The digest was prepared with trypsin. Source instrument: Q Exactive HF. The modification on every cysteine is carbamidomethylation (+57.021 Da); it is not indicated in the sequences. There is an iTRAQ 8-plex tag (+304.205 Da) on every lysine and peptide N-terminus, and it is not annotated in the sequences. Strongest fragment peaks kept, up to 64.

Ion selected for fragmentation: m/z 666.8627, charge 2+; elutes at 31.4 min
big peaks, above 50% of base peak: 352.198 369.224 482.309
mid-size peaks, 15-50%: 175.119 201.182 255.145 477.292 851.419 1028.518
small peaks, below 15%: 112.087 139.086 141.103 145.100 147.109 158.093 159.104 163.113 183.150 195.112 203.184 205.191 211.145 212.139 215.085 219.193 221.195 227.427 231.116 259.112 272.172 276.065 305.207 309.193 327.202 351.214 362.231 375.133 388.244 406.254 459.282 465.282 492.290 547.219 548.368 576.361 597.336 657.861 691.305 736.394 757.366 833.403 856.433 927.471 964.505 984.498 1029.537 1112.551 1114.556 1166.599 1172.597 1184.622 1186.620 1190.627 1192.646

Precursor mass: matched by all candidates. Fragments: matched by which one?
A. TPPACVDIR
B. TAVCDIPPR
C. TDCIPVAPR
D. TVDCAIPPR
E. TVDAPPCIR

Option B, TAVCDIPPR. b and y ions matched: 3 for A, 14 for B, 4 for C, 8 for D and 3 for E.

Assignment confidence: firm, 99%
Explained peaks: [(112.087, "imm(R-NH3)"), (158.093, "y1-NH3"), (175.119, "y1"), (183.150, "IP-CO internal"), (195.112, "PP internal"), (211.145, "IP internal"), (255.145, "y2-NH3"), (272.172, "y2"), (276.065, "CD internal"), (351.214, "y3-H2O"), (352.198, "y3-NH3"), (369.224, "y3"), (375.133, "VCD internal"), (406.254, "b1"), (459.282, "b2-H2O"), (465.282, "y4-NH3"), (477.292, "b2"), (482.309, "y4"), (548.368, "a3"), (576.361, "b3"), (597.336, "y5"), (657.861, "precursor-H2O^2"), (736.394, "b4"), (757.366, "y6"), (833.403, "b5-H2O"), (851.419, "b5"), (856.433, "y7"), (927.471, "y8"), (964.505, "b6")]